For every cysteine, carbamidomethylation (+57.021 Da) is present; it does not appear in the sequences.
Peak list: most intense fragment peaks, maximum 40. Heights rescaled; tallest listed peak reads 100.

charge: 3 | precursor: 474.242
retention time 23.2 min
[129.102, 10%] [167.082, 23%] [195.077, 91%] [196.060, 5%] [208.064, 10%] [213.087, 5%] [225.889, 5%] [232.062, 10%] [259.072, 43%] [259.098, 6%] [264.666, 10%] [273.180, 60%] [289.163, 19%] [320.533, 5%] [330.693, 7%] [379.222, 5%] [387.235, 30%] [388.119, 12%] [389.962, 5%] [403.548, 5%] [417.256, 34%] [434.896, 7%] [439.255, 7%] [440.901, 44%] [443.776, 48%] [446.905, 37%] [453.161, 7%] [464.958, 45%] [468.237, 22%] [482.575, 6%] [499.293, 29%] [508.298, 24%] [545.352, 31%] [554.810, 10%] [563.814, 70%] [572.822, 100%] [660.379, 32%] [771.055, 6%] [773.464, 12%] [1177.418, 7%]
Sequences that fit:
- EM[Oxidation]EELLDKKNR: secure, 99%
PTMs: oxidation on M2 | Theoretical neutral mass: 1419.7028 Da | Matched intensity: 62% | Protein: Coiled-coil domain-containing protein 102B (CCDC102B, Q68D86) | Location: 389-399 | Protein's organism: Homo sapiens | Order taken from the database: E1-M2, N10-R11
Peak identities: b2-CH4SO (213.09), b2-H2O (259.07), y4-NH3^2 (264.67), y4^2 (273.18), y2 (289.16), y5^2 (330.69), y6^2 (387.24), b3-H2O (388.12), y3 (417.26), y7^2 (443.78), prec-H2O^3 (468.24), y8-H2O^2 (499.29), y8^2 (508.30), y4 (545.35), y9-H2O^2 (563.81), y9^2 (572.82), y5 (660.38), y6 (773.46)

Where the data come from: The sample was obtained from Homo sapiens. The digest was prepared with trypsin. The technique used to fragment the peptides was HCD.